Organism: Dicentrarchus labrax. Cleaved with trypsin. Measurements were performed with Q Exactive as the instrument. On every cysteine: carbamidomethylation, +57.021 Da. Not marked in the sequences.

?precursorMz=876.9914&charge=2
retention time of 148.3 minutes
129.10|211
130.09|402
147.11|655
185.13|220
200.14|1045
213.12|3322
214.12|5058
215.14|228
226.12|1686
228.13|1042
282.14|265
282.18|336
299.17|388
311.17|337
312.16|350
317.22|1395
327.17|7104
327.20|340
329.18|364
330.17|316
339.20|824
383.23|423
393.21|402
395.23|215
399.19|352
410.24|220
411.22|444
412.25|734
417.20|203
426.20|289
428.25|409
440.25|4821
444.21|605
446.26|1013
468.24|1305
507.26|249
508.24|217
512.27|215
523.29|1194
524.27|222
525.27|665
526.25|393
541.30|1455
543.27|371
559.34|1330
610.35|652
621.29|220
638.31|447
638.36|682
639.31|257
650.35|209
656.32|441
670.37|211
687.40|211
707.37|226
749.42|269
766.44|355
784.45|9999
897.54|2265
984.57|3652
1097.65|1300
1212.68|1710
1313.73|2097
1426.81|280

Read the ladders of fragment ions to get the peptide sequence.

The 2+ precursor ion, m/z 876.9914, has neutral mass 1751.968 Da.

y-ion series, C-terminus onward, starting at 19.018 (water plus a proton):
y1 147.11: +128.09 = K
y3 317.22: +170.11 = a gap that could be A + V, or G + L/I
y4 446.26: +129.04 = E
y5 559.34: +113.08 = L/I
y6 687.40: +128.06 = Q
y7 784.45: +97.05 = P
y8 897.54: +113.09 = L/I
y9 984.57: +87.03 = S
y10 1097.65: +113.08 = L/I
y11 1212.68: +115.03 = D
y12 1313.73: +101.05 = T
y13 1426.81: +113.08 = L/I
From the final y ion to the full peptide (MH+): 326.17 = an open gap

b-ion ladder, read starting at the N-terminus, from a single proton (1.007):
b ion 213.12: +212.11 = an open gap
b ion 327.17: +114.05 = N
b ion 440.25: +113.08 = L/I
b ion 541.30: +101.05 = T

The steps fix <gap 212.11>NLTDLSLPQLE<gap 170.11>K, where a mass stands for residues that they leave open. I and L are not distinguished.

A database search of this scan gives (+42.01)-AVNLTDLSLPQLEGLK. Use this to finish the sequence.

212.11: (+42.01)-AV, 212.116 by calculation
170.11: GL, 170.106 by calculation
Total: 1751.967 Da calculated, 1751.968 Da from the precursor.

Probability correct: 0.99
Fragment matches: [(784.45, "y7"), (327.17, "b3"), (214.12, "internal VN"), (440.25, "b4"), (984.57, "y9"), (213.12, "b2"), (897.54, "y8"), (1313.73, "y12"), (1212.68, "y11"), (226.12, "internal PQ"), (541.30, "b5"), (317.22, "y3"), (559.34, "y5"), (468.24, "internal PQLE"), (1097.65, "y10"), (523.29, "b5-H2O"), (200.14, "internal NL-CO"), (228.13, "internal NL"), (446.26, "y4"), (339.20, "internal LPQ"), (412.25, "a4"), (525.27, "internal PQLEG"), (147.11, "y1"), (444.21, "internal NLTD"), (638.31, "b6-H2O"), (428.25, "y4-H2O"), (130.09, "y1-NH3"), (299.17, "a3"), (329.18, "internal NLT"), (766.44, "y7-H2O"), (312.16, "internal LTD-H2O"), (327.20, "internal VNL"), (311.17, "internal NLT-H2O"), (330.17, "internal LTD"), (1426.81, "y13"), (215.14, "internal LT"), (524.27, "b5-NH3"), (185.13, "a2"), (670.37, "y6-NH3"), (129.10, "y1-H2O"), (687.40, "y6"), (417.20, "internal TDLS")]